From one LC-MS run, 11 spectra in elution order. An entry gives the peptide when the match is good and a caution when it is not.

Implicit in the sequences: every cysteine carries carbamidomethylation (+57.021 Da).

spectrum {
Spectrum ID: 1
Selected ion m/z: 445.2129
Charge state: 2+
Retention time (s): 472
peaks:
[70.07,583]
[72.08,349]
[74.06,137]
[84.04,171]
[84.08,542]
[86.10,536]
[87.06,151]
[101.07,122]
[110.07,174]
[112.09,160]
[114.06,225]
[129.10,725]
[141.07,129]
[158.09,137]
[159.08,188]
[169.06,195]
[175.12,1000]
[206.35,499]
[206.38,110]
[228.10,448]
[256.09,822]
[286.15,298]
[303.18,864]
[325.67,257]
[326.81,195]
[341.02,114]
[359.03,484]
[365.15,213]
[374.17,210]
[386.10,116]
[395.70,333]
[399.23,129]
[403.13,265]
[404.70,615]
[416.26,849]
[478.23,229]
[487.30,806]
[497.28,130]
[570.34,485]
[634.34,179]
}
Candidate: (+26.02)-DNM(+15.99)ALQR, 0.90
Error: -1.2 ppm
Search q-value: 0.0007
Neutral mass: 888.411 Da
Interpreted peaks:
* 175.12 = y_1 +R
* 303.18 = y_2 +Q
* 416.26 = y_3 +L
* 487.30 = y_4 +A
* 634.34 = y_5 +M(+15.99)
* 256.09 = b_2 +(+26.02)-DN
* 403.13 = b_3 +M(+15.99)
* 158.09 = y_1-NH3
* 286.15 = y_2-NH3
* 399.23 = y_3-NH3
* 570.34 = y_5-CH4SO
* 386.10 = b_3-NH3
* 114.06 = a_1
* 228.10 = a_2
* 84.04 = Imm-Q-NH3
* 86.10 = Imm-L/I
* 87.06 = Imm-N
* 101.07 = Imm-Q
* 112.09 = Imm-R-NH3

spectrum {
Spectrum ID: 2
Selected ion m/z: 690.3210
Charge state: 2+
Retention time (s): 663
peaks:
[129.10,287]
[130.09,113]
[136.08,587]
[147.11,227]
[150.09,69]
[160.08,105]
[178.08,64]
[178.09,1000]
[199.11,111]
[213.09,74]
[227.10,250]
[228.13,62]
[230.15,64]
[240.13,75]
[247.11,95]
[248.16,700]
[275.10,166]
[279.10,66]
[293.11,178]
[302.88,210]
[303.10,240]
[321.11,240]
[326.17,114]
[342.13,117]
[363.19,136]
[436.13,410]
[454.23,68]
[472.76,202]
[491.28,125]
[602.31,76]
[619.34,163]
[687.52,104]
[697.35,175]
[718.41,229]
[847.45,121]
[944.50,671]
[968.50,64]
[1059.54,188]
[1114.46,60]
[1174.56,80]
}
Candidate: (+42.01)-YDDPEVQKDTK, 0.90
Error: +1.6 ppm
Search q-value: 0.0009
Neutral mass: 1378.627 Da
Interpreted peaks:
* 147.11 = y_1 +K
* 248.16 = y_2 +T
* 363.19 = y_3 +D
* 491.28 = y_4 +K
* 619.34 = y_5 +Q
* 718.41 = y_6 +V
* 847.45 = y_7 +E
* 944.50 = y_8 +P
* 472.76 = y_8++
* 1059.54 = y_9 +D
* 1174.56 = y_10 +D
* 321.11 = b_2 +(+42.01)-YD
* 436.13 = b_3 +D
* 129.10 = y_1-H2O
* 130.09 = y_1-NH3
* 230.15 = y_2-H2O
* 602.31 = y_5-NH3
* 303.10 = b_2-H2O
* 1114.46 = b_9-H2O
* 178.09 = a_1
* 293.11 = a_2
* 199.11 = internal PE-CO
* 213.09 = internal DP
* 227.10 = internal PE
* 228.13 = internal VQ
* 326.17 = internal PEV
* 342.13 = internal DPE
* 454.23 = internal PEVQ
* 697.35 = internal PEVQKD
* 136.08 = Imm-Y

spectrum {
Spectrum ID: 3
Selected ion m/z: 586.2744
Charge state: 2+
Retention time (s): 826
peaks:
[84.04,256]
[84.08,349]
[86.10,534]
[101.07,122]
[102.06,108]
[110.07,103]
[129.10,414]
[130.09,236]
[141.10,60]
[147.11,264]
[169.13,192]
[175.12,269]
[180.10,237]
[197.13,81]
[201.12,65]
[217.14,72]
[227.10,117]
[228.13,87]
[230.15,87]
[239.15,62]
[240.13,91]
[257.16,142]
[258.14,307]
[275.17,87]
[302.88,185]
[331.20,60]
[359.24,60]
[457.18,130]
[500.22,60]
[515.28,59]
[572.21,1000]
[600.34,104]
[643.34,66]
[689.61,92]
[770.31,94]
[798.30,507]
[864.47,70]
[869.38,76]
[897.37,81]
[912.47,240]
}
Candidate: RYDDPEVQK, carrying a sodium ion in place of a proton (+21.982 Da) at an undetermined site, 0.90
Neutral mass: 1170.534 Da
Interpreted peaks:
* 147.11 = y_1 +K
* 275.17 = y_2 +Q
* 600.34 = y_5 +PEV
* 457.18 = b_3 +RYD(+21.98)
* 572.21 = b_4 +D
* 798.30 = b_6 +PE
* 897.37 = b_7 +V
* 129.10 = y_1-H2O
* 130.09 = y_1-NH3
* 257.16 = y_2-H2O
* 258.14 = y_2-NH3
* 770.31 = a_6
* 869.38 = a_7
* 84.04 = Imm-E-H2O
* 84.08 = Imm-K-NH3
* 101.07 = Imm-Q
* 102.06 = Imm-E

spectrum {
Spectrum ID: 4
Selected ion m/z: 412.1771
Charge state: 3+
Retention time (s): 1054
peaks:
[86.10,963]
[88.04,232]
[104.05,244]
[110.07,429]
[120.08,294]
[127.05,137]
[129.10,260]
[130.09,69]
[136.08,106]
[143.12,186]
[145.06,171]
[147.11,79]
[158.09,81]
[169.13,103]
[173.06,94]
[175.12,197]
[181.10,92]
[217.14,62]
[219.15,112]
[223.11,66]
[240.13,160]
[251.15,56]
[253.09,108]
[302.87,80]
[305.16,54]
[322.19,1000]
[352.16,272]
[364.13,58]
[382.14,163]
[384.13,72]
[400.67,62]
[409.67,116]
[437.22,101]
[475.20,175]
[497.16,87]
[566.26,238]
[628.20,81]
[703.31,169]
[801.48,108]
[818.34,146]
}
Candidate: N(+0.98)GLMDHEDFR, 0.98
Error: +0.8 ppm
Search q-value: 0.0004
Neutral mass: 1233.509 Da
Interpreted peaks:
* 175.12 = y_1 +R
* 322.19 = y_2 +F
* 437.22 = y_3 +D
* 566.26 = y_4 +E
* 703.31 = y_5 +H
* 352.16 = y_5++
* 818.34 = y_6 +D
* 409.67 = y_6++
* 475.20 = y_7++ +M
* 173.06 = b_2 +N(+0.98)G
* 158.09 = y_1-NH3
* 305.16 = y_2-NH3
* 400.67 = y_6-H2O++
* 88.04 = a_1
* 145.06 = a_2
* 253.09 = internal DH
* 364.13 = internal DHE-H2O
* 382.14 = internal DHE
* 384.13 = internal MDH
* 497.16 = internal DHED
* 86.10 = Imm-L/I
* 104.05 = Imm-M
* 110.07 = Imm-H
* 120.08 = Imm-F

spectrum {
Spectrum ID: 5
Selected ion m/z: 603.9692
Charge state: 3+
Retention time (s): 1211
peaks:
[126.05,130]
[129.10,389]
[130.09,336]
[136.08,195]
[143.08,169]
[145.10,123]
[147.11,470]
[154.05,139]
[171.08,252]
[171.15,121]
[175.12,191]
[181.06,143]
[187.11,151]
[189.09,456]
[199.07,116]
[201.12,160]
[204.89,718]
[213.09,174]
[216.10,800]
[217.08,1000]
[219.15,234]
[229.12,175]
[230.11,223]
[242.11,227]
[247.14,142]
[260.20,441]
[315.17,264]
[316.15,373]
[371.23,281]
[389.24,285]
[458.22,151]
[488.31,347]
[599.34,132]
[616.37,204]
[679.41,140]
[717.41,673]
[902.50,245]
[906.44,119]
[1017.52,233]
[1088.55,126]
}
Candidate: SQVFSTAADGQTQVEIK with an M+1 precursor, 0.45 or SQ(+0.98)VFSTAADGQTQVEIK, 0.40
The 1 Da shift has two readings: isotope or deamidation.
Neutral mass: 1808.886 Da (M+1 peak)
Interpreted peaks for the first candidate:
* 147.11 = y_1 +K
* 260.20 = y_2 +I
* 389.24 = y_3 +E
* 488.31 = y_4 +V
* 616.37 = y_5 +Q
* 717.41 = y_6 +T
* 902.50 = y_8 +GQ
* 1017.52 = y_9 +D
* 1088.55 = y_10 +A
* 216.10 = b_2 +SQ
* 315.17 = b_3 +V
* 129.10 = y_1-H2O
* 130.09 = y_1-NH3
* 371.23 = y_3-H2O
* 599.34 = y_5-NH3
* 199.07 = b_2-NH3
* 143.08 = internal AA
* 171.08 = internal ST-H2O
* 189.09 = internal ST
* 201.12 = internal VE-CO
* 219.15 = internal VF-CO
* 229.12 = internal VE
* 230.11 = internal QT
* 247.14 = internal VF
* 458.22 = internal TQVE

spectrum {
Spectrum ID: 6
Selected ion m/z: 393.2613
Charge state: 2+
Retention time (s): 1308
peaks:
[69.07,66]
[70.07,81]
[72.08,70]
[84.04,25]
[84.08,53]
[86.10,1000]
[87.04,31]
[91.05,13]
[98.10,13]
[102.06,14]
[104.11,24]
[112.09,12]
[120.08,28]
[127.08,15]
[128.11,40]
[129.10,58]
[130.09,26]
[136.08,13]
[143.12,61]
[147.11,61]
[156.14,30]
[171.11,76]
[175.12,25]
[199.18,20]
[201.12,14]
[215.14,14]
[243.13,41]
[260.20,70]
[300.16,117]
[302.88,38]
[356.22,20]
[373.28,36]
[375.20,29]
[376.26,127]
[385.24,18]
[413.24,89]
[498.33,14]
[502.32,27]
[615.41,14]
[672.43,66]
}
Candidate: IGIEIIK, 0.90
Error: +2.8 ppm
Neutral mass: 784.508 Da
Interpreted peaks:
* 147.11 = y_1 +K
* 260.20 = y_2 +I
* 373.28 = y_3 +I
* 502.32 = y_4 +E
* 615.41 = y_5 +I
* 672.43 = y_6 +G
* 171.11 = b_2 +IG
* 413.24 = b_4 +IE
* 129.10 = y_1-H2O
* 130.09 = y_1-NH3
* 143.12 = a_2
* 385.24 = a_4
* 215.14 = internal IE-CO
* 243.13 = internal IE
* 300.16 = internal GIE
* 356.22 = internal IEI
* 84.04 = Imm-E-H2O
* 84.08 = Imm-K-NH3
* 86.10 = Imm-L/I
* 102.06 = Imm-E

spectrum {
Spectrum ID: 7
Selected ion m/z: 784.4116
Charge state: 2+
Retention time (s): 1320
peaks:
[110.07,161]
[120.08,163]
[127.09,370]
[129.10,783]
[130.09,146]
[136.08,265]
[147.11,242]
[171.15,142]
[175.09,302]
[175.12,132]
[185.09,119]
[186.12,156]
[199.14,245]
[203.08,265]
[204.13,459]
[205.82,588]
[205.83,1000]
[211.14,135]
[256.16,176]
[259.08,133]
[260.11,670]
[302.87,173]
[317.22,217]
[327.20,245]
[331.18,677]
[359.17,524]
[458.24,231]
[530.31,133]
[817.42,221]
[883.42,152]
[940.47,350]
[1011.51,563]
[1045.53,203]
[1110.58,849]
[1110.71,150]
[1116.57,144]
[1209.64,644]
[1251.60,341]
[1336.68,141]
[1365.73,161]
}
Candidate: AMGVVVATGVNTEIGK and a sodium ion in place of a proton (+21.982 Da), position not fixed by the fragments, 0.90
Neutral mass: 1566.809 Da
Interpreted peaks:
* 147.11 = y_1 +K
* 204.13 = y_2 +G
* 317.22 = y_3 +I
* 940.47 = y_9
* 1011.51 = y_10 +A
* 1110.58 = y_11 +V
* 1209.64 = y_12 +V
* 1365.73 = y_14 +GV
* 203.08 = b_2 +AM
* 260.11 = b_3 +G
* 359.17 = b_4 +V
* 458.24 = b_5 +V
* 1251.60 = b_13
* 129.10 = y_1-H2O
* 130.09 = y_1-NH3
* 186.12 = y_2-H2O
* 175.09 = a_2
* 331.18 = a_4
* 171.15 = internal VV-CO
* 199.14 = internal VV
* 256.16 = internal GVV

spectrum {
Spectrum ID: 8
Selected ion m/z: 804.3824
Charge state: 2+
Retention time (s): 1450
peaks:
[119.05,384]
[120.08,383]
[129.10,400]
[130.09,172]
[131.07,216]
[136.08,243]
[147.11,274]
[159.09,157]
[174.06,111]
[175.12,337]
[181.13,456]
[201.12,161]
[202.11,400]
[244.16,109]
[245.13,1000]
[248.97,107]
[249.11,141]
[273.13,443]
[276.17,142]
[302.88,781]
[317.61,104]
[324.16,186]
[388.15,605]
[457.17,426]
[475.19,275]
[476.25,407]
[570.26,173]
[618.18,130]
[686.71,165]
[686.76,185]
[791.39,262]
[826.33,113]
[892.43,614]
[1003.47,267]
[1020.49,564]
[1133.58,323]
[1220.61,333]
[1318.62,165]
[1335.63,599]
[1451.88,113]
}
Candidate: (+42.01)-MVDSLQTSLDAETR, 0.85
Error: -0.4 ppm
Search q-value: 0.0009
Neutral mass: 1606.750 Da
Interpreted peaks:
* 175.12 = y_1 +R
* 276.17 = y_2 +T
* 476.25 = y_4 +AE
* 791.39 = y_7 +SLD
* 892.43 = y_8 +T
* 1020.49 = y_9 +Q
* 1133.58 = y_10 +L
* 1220.61 = y_11 +S
* 1335.63 = y_12 +D
* 174.06 = b_1 +(+42.01)-M
* 273.13 = b_2 +V
* 388.15 = b_3 +D
* 475.19 = b_4 +S
* 1003.47 = y_9-NH3
* 1318.62 = y_12-NH3
* 457.17 = b_4-H2O
* 570.26 = b_5-H2O
* 245.13 = a_2
* 201.12 = internal SL

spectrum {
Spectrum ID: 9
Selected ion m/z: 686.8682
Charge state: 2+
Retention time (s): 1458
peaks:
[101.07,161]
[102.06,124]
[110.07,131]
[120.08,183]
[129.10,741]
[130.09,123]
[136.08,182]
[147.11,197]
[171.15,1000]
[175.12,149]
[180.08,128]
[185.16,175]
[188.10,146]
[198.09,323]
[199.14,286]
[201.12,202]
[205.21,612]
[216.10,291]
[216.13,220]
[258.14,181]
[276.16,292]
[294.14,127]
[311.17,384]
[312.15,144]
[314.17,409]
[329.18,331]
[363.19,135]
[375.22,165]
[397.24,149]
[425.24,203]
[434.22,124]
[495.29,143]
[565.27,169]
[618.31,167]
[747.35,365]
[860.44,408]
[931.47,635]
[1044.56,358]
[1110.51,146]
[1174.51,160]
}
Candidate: QSILAIQ(+0.98)NEVEK, 0.98
Error: -2.0 ppm
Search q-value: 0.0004
Neutral mass: 1371.722 Da
Interpreted peaks:
* 147.11 = y_1 +K
* 276.16 = y_2 +E
* 375.22 = y_3 +V
* 618.31 = y_5 +NE
* 747.35 = y_6 +Q(+0.98)
* 860.44 = y_7 +I
* 931.47 = y_8 +A
* 1044.56 = y_9 +L
* 216.10 = b_2 +QS
* 329.18 = b_3 +I
* 129.10 = y_1-H2O
* 130.09 = y_1-NH3
* 258.14 = y_2-H2O
* 198.09 = b_2-H2O
* 311.17 = b_3-H2O
* 312.15 = b_3-NH3
* 425.24 = b_4-NH3
* 495.29 = b_5-H2O
* 101.07 = a_1
* 188.10 = a_2
* 201.12 = internal SI
* 314.17 = internal AIQ(+0.98)
* 102.06 = Imm-E

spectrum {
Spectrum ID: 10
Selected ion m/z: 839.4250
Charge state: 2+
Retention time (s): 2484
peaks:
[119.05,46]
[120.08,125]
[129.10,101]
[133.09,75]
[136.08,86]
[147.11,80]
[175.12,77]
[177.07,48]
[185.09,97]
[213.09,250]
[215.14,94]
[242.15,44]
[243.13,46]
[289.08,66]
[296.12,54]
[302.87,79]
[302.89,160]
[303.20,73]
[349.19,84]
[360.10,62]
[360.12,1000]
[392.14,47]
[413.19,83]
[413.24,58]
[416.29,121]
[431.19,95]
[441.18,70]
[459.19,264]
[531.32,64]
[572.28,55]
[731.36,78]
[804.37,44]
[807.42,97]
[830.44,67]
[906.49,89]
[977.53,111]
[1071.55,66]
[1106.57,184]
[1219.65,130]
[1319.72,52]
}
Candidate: (+26.02)-ADM(+15.99)VIEAVFEDLGVK, 0.85
Error: +1.4 ppm
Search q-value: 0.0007
Neutral mass: 1676.835 Da
Interpreted peaks:
* 147.11 = y_1 +K
* 303.20 = y_3 +GV
* 416.29 = y_4 +L
* 531.32 = y_5 +D
* 807.42 = y_7 +FE
* 906.49 = y_8 +V
* 977.53 = y_9 +A
* 1106.57 = y_10 +E
* 1219.65 = y_11 +I
* 213.09 = b_2 +(+26.02)-AD
* 360.12 = b_3 +M(+15.99)
* 459.19 = b_4 +V
* 572.28 = b_5 +I
* 129.10 = y_1-H2O
* 296.12 = b_3-CH4SO
* 441.18 = b_4-H2O
* 185.09 = a_2
* 431.19 = a_4
* 215.14 = internal IE-CO
* 243.13 = internal IE
* 392.14 = internal FED
* 413.24 = internal VIEA
* 120.08 = Imm-F

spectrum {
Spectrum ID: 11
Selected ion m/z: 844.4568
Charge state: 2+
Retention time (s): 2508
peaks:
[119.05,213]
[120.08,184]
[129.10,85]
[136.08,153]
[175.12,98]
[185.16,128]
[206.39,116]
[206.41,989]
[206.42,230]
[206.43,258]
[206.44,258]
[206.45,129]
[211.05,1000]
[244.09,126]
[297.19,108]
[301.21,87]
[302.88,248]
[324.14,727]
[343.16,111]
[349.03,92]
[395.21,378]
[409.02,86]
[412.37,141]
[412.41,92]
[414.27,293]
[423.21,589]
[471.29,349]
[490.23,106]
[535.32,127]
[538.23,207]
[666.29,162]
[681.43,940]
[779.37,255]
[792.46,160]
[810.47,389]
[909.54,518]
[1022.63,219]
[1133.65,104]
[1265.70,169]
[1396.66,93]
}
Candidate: no peptide assigned
Neutral mass: 1686.899 Da

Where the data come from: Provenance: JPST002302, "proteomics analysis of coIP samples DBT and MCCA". The sample was prepared from Mus musculus. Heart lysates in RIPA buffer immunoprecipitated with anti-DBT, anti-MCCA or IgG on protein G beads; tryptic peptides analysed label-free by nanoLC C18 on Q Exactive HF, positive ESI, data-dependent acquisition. Sample details: genotype: wild type; treatment: IgG control pull-down. Protein digestion was performed with trypsin. Ions fragmented via HCD.